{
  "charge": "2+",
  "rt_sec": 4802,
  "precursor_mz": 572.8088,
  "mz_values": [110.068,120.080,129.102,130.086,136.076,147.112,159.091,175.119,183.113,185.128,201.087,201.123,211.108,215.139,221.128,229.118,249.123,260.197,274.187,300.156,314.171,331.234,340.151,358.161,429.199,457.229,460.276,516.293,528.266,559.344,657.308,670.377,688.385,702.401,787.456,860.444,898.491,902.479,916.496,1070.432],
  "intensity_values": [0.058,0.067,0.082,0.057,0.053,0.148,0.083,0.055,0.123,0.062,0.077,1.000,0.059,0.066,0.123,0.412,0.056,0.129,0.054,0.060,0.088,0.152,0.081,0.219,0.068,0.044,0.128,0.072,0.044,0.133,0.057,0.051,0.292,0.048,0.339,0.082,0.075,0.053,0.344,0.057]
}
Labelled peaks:
a2: 201.123
b2: 229.118
y8: 916.496
y7: 787.456
y6: 688.385
b3: 358.161
y3: 331.234
y1: 147.112
y5: 559.344
y2: 260.197
y4: 460.276
int. EAL: 314.171
y1-H2O: 129.102
b3-H2O: 340.151
int. EA: 201.087
y8-H2O: 898.491
int. EVEA: 429.199
int. AL: 185.128
int. VEA: 300.156
b2-H2O: 211.108
y1-NH3: 130.086
y6-H2O: 670.377
b4: 457.229
Assignment: DLEVEVEALK
Probability correct: 0.99
Mods: none
Chemical formula: C50H85N11O19
Error: +0.6 ppm
Cleavages seen: 8 of 9
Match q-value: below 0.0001
Neutral mass: 1143.603 Da
Residues whose order the peaks leave open: D1-L2

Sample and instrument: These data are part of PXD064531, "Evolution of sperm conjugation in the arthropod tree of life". Protease used: trypsin. The spectra were recorded on Orbitrap Fusion Lumos.